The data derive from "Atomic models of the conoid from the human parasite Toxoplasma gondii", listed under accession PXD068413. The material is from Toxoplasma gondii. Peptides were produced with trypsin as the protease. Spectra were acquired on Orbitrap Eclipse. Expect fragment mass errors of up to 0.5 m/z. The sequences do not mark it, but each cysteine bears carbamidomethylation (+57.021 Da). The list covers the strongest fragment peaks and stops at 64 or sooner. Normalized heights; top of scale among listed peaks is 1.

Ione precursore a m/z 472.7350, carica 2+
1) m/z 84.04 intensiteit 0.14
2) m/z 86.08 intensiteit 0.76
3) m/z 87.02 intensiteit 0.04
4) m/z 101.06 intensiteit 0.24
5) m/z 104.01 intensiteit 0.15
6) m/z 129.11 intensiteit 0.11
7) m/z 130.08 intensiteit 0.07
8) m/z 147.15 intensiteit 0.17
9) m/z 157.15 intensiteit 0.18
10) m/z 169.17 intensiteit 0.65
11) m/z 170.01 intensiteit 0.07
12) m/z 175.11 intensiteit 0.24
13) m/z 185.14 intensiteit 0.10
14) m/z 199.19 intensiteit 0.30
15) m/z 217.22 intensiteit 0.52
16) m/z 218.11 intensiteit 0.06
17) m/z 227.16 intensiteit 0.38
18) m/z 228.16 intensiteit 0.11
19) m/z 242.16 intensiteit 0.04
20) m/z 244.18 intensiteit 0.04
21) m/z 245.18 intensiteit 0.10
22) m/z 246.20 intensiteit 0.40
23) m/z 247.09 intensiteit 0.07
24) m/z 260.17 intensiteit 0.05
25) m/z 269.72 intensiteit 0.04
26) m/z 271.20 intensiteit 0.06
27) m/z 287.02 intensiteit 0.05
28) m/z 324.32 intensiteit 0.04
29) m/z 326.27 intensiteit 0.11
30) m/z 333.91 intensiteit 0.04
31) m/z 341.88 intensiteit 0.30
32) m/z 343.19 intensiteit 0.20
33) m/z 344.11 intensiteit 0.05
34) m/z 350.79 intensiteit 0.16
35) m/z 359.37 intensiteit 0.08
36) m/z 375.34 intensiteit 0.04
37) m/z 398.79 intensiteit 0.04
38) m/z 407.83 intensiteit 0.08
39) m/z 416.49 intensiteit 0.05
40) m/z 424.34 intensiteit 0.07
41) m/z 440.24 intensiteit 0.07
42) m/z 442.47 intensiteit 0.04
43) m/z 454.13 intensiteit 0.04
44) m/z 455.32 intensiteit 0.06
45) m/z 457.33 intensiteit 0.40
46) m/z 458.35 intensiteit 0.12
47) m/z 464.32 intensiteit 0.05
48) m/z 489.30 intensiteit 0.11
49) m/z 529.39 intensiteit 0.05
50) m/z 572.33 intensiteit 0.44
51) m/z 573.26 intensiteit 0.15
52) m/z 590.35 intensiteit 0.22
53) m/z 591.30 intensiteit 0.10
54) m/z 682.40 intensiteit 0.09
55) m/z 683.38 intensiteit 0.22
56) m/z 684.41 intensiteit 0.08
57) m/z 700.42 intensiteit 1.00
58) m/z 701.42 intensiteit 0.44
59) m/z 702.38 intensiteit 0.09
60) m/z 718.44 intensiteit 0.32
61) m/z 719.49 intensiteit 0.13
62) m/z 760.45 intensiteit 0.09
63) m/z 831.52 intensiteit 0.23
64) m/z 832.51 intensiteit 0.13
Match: LMQDNPAR, near certain
Elemental formula: C38H65N13O13S | Error: +0.9 ppm | Protein match: ATP synthase subunit gamma, mitochondrial (TGME49_231910, A0A125YUH1) | Taxon: Toxoplasma gondii
Peak identities:
mz,ion
175.11,y1
246.20,y2
343.19,y3
457.33,y4
572.33,y5
700.42,y6
350.79,y6 2+
831.52,y7
245.18,b2
157.15,y1-H2O
326.27,y3-NH3
440.24,y4-NH3
683.38,y6-NH3
227.16,b2-H2O
217.22,a2
682.40,y6-H2O or b6-NH3
104.01,M immonium
458.35,y4 iso1
573.26,y5 iso1
684.41,y6-NH3 iso1
701.42,y6 iso1
832.51,y7 iso1